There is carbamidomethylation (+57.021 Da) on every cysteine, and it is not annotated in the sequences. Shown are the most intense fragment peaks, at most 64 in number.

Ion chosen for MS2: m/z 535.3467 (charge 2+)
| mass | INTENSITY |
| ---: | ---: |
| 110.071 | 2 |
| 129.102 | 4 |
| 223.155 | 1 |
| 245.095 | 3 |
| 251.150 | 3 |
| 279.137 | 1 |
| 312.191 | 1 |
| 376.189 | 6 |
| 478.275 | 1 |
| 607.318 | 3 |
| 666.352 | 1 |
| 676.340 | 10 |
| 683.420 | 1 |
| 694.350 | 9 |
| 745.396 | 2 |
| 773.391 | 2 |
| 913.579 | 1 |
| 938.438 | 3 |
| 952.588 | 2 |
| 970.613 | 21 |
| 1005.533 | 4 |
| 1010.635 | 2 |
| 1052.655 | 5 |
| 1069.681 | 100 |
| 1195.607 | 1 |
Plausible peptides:
#1 RLLSVNIRV (confidence 0.90)
Mods: none | Formula: C47H88N16O12 | Monoisotopic mass: 1068.6768 Da | Share of listed intensity explained: 56% | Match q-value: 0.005 | Neutral mass: 1068.679 Da | Stretches of unproven order: L2-N6, I7-R8
Marked peaks:
1069.68,p+
952.59,b8+
683.42,b6+
913.58,y8+

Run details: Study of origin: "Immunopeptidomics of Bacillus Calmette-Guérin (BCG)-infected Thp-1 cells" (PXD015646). Sample details: organism: Homo sapiens infected with Mycobacterium bovis BCG; strain: THP-1; material: macrophage-like cells (PMA-differentiated); treatment: infection with BCG-GFP; extract: HLA class I-bound peptides (W6/32 immunoprecipitation); fraction: pooled even HPLC fractions. Enzyme: none (no digestion step). Tandem mass spectra were obtained on Orbitrap Fusion Lumos.